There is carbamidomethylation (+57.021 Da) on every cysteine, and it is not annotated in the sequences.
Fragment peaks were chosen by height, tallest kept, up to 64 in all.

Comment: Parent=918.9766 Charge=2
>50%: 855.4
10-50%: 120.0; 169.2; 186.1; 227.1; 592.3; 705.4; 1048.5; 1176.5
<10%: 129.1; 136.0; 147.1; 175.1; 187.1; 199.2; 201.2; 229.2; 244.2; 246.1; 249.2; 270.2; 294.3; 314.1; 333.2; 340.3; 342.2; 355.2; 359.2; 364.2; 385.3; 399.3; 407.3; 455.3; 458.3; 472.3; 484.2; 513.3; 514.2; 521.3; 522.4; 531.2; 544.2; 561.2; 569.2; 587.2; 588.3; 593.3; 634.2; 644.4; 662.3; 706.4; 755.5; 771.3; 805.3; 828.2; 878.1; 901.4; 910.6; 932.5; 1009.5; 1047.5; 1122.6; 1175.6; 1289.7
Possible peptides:
1. GQFTDLQDQVIANLFK (confidence 99%)
Calculated monoisotopic mass: 1835.9418 Da | Mass error: -1.7 ppm | Matched intensity: 31% | Bond coverage: 10 of 15
Fragment assignments: 120.0 (immonium F), 129.1 (y1-H2O+), 147.1 (y1+), 169.2 (b2-NH3+), 186.1 (b2+), 294.3 (y2+), 333.2 (b3+), 407.3 (y3+), 531.2 (b5-H2O+), 592.3 (y5+), 593.3 (y5+ M+1), 634.2 (a6+), 644.4 (b6-H2O+), 662.3 (b6+), 705.4 (y6+), 932.5 (y8+), 1047.5 (y9+), 1175.6 (y10+)

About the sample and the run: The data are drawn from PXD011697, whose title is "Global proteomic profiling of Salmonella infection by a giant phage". The sample was obtained from Salmonella phage SPN3US. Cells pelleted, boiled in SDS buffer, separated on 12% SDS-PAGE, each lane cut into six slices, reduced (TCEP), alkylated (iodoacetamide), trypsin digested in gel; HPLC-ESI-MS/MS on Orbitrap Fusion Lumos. Sample conditions: material: cells; medium: M9CA medium with glucose. The peptides come from proteins digested with trypsin. Spectra from Orbitrap Fusion Lumos. Fragment masses are of low resolution, good to about 0.5 m/z.